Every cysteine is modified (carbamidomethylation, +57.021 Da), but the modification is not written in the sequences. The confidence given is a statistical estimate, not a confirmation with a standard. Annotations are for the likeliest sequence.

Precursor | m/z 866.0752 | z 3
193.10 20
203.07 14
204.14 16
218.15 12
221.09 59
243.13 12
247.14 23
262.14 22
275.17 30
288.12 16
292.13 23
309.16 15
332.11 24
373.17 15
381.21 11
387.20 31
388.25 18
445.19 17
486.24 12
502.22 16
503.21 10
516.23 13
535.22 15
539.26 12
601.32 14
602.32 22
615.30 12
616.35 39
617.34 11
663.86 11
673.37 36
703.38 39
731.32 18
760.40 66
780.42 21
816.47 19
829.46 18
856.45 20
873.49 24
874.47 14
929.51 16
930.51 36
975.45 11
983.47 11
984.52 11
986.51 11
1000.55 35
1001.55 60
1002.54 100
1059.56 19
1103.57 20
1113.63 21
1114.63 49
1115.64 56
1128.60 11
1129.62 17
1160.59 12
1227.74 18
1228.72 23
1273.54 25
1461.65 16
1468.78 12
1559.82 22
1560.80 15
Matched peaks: none
Match: no reliable match
Observed mass: 2595.204 Da

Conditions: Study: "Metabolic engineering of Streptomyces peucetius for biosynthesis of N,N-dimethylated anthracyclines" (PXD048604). Organism of origin: Streptomyces peucetius subsp. caesius. Enzyme used for proteolysis: trypsin. The instrument in this experiment was Q Exactive HF; ions were fragmented by HCD.